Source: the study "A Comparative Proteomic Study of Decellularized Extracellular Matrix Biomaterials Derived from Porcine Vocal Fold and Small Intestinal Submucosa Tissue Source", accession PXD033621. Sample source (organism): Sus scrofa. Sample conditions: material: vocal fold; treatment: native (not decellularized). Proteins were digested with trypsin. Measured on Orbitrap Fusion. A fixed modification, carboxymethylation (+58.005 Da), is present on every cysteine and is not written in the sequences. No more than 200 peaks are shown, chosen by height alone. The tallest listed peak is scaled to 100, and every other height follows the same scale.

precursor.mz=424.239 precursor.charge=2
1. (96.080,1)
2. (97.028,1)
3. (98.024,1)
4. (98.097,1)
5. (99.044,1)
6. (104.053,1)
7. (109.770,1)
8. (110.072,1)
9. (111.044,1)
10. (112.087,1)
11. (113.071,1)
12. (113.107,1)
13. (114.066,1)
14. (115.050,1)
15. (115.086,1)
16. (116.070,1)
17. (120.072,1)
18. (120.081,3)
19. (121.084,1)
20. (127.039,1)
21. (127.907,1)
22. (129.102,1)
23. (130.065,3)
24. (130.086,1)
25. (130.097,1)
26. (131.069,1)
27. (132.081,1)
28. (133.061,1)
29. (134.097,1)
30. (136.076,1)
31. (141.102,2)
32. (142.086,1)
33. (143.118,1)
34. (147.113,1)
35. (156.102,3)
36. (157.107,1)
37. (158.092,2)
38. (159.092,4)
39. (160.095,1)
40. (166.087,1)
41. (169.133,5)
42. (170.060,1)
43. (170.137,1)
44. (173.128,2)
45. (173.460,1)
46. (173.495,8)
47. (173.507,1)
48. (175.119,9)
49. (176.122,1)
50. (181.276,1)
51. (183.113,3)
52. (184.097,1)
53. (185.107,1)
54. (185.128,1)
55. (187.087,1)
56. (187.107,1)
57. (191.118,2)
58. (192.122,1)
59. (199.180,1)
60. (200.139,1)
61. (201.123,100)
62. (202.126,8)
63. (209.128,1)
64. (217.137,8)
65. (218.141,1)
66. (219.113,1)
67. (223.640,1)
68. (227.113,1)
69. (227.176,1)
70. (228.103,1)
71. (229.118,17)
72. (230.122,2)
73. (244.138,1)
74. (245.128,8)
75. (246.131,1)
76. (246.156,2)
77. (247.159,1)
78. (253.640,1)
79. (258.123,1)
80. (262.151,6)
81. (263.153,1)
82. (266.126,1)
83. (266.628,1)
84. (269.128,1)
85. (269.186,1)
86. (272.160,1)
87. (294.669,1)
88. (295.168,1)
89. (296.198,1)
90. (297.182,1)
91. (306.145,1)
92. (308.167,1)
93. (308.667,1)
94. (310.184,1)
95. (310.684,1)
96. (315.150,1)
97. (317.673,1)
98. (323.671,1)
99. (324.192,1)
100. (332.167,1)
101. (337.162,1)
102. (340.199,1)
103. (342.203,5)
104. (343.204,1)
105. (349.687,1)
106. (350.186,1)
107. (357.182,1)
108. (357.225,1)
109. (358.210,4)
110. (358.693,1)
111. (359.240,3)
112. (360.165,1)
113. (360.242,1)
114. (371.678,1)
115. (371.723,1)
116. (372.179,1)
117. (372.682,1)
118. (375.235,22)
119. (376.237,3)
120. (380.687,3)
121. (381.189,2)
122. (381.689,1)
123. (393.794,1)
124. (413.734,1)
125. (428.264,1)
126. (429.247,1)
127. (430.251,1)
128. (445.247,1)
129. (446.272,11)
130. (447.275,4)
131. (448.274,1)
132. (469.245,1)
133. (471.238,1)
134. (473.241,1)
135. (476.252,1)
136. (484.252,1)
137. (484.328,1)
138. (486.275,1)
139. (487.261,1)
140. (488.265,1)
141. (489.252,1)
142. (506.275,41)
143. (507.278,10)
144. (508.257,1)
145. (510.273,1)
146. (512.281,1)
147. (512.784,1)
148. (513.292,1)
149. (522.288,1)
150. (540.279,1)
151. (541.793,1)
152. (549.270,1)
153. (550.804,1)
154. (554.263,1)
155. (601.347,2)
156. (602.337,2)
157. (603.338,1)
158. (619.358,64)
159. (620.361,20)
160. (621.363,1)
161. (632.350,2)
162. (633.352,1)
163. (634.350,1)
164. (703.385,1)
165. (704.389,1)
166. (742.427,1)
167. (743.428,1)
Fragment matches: 175.119 y(1) +R; 262.151 y(2) +S; 375.235 y(3) +I; 506.275 y(4) +M; 253.640 y(4)^2; 619.358 y(5) +L; 310.184 y(5)^2; 229.118 b(2) +DI; 342.203 b(3) +L; 473.241 b(4) +M; 157.107 y(1)-18; 158.092 y(1)-17; 244.138 y(2)-18; 357.225 y(3)-18; 358.210 y(3)-17; 488.265 y(4)-18; 489.252 y(4)-17; 601.347 y(5)-18; 602.337 y(5)-17; 324.192 b(3)-18; 201.123 a(2); 445.247 a(4); 199.180 internal IL-28; 227.176 internal IL; 104.053 immonium M; 112.087 immonium R-17; 176.122 y(1) isotope; 202.126 a(2) isotope; 230.122 b(2) isotope; 263.153 y(2) isotope; 310.684 y(5)^2 isotope; 343.204 b(3) isotope; 376.237 y(3) isotope; 507.278 y(4) isotope; 603.338 y(5)-17 isotope; 620.361 y(5) isotope; 621.363 y(5) 2nd isotope
Candidate: DILMISR (99%)
PTMs: none; Elemental formula: C36H66N10O11S; Theoretical neutral mass: 846.4633 Da; Matched intensity: 73%; Bond coverage: 5 of 6; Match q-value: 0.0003; Observed mass: 846.463 Da